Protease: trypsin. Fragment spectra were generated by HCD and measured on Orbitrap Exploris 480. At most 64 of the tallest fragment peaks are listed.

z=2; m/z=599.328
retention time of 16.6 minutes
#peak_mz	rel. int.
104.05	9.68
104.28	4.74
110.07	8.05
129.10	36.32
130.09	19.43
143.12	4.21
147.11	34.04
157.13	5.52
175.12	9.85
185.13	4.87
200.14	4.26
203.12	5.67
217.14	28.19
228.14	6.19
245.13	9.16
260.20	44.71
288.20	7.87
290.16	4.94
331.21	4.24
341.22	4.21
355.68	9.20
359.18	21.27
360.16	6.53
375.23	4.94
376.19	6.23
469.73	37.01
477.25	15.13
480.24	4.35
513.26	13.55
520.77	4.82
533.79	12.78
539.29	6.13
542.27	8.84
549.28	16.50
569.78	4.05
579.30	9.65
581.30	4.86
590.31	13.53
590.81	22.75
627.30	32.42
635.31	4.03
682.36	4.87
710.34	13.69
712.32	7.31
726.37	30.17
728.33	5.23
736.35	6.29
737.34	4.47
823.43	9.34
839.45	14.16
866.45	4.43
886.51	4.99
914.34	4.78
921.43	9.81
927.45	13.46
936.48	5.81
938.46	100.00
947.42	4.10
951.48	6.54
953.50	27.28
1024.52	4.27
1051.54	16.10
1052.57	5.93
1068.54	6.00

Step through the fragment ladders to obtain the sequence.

Precursor neutral mass is 1196.641 Da (m/z 599.328, charge state 2+).

y ladder from the C-terminus, baseline water + proton = 19.018:
y1 147.11: +128.09 = K
y2 260.20: +113.09 = L/I
y3 375.23: +115.03 = D
Delta mass, final y ion to intact peptide (MH+): 822.42 = an unresolved gap

We read the b series from the N-terminus, starting from a proton (1.007):
b? 480.24: +479.23 = an unresolved gap
b? 579.30: +99.06 = V
b? 710.34: +131.04 = M
b? 823.43: +113.09 = L/I
b? 938.46: +115.03 = D
b? 1051.54: +113.08 = L/I
Step from the final b ion to the whole peptide (MH+ - H2O): 128.10 = K

Reading, N- to C-terminus: (479.23 Da)VMLDLK (unresolved stretches are given as masses). Read L as L or I.

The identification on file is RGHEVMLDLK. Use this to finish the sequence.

479.23 = RGHE (calculated 479.224)
Whole peptide: calculated 1196.634 Da, measured 1196.641.

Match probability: 99%
Assignments: {"104.05": "M immonium", "110.07": "H immonium", "129.10": "y(1)-H2O+", "130.09": "y(1)-NH3+", "147.11": "y(1)+", "260.20": "y(2)+", "290.16": "b(5)++", "355.68": "b(6)++", "360.16": "int(EVM)", "375.23": "y(3)+", "469.73": "b(8)++", "480.24": "b(4)+", "579.30": "b(5)+", "590.31": "precursor-H2O++", "590.81": "precursor-NH3++", "710.34": "b(6)+", "823.43": "b(7)+", "921.43": "b(8)-NH3+", "938.46": "b(8)+", "1024.52": "y(9)-NH3+", "1051.54": "b(9)+"}
Apparently also in the isolation window: MLNLVNHGSGR [z=2] - y(1)+ 175.12, b(2)+ 245.13, b(3)+ 359.18, y(4)+ 376.19, y(5)+ 513.26, y(6)+ 627.30, y(7)+ 726.37, y(8)+ 839.45, y(9)+ 953.50